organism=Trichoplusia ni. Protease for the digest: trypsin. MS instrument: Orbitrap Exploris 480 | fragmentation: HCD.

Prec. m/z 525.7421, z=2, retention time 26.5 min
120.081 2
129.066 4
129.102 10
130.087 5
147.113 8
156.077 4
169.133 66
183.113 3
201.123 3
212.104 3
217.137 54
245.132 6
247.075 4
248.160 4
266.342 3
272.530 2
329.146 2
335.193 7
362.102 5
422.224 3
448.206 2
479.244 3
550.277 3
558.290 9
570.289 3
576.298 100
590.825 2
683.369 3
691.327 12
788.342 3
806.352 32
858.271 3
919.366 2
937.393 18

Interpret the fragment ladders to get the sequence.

Neutral mass 1049.470 Da (precursor m/z 525.7421, 2+).

The y series goes from the C-terminus, and its starting value is water plus a proton (19.018):
y1 147.113: +128.095 = K
y2 248.160: +101.047 = T
y3 335.193: +87.033 = S
y4 422.224: +87.031 = S
y5 479.244: +57.020 = G
y6 576.298: +97.054 = P
y7 691.327: +115.029 = D
y8 806.352: +115.025 = D
y9 937.393: +131.041 = M
From: last y ion; to: whole peptide (MH+); difference: 113.08 = L/I

The peptide assignment is LMDDPGSSTK, for which the calculated mass is 1049.470 Da. The mass differences alone cannot distinguish L from I.

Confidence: high, 99%
Annotated peaks: 129.10 = y1-18, 130.09 = y1-17, 147.11 = y1, 217.14 = a2, 245.13 = b2, 247.08 = int MD, 248.16 = y2, 329.15 = int PGSS, 335.19 = y3, 362.10 = int MDD, 422.22 = y4, 479.24 = y5, 558.29 = y6-18, 576.30 = y6, 691.33 = y7, 788.34 = y8-18, 806.35 = y8, 937.39 = y9